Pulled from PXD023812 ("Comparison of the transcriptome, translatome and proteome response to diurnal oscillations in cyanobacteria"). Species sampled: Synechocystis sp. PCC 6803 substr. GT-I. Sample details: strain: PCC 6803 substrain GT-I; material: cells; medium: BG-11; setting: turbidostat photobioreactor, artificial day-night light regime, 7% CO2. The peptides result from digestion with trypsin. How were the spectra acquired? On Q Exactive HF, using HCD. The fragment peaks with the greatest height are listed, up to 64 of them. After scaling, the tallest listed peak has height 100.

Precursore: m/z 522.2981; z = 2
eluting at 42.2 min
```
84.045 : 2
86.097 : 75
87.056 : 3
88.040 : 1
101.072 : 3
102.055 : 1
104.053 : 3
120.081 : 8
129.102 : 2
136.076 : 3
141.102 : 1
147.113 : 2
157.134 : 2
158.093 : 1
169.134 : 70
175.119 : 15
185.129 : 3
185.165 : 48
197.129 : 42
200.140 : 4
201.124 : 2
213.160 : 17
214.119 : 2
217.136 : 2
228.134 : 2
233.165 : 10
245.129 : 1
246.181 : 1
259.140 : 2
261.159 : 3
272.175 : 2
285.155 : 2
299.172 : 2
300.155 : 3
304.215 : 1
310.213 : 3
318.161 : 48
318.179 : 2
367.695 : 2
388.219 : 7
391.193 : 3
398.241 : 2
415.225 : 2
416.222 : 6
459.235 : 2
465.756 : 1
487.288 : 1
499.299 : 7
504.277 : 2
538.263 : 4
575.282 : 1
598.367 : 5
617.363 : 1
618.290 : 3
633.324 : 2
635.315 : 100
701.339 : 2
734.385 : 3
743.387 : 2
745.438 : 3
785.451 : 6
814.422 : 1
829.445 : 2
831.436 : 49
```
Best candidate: IVPVPFTDR
Certainty: 0.99
Modified residues: none | Precursor mass error: +0.5 ppm | Cleavages seen: 7 of 8 | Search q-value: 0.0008 | Taxon: Synechocystis sp. | Observed mass: 1042.582 Da | Specificity: one end was not made by the enzyme
Peak assignments: 175.119 = y1; 391.193 = y3; 538.263 = y4; 635.315 = y5; 318.161 = y5²⁺; 734.385 = y6; 367.695 = y6²⁺; 831.436 = y7; 416.222 = y7²⁺; 465.756 = y8²⁺; 213.160 = b2; 310.213 = b3; 158.093 = y1-NH3; 618.290 = y5-NH3; 185.165 = a2; 169.134 = internal-VP-CO; 197.129 = internal-VP; 217.136 = internal-PF-CO; 245.129 = internal-PF; 86.097 = imm. L/I; 88.040 = imm. D; 120.081 = imm. F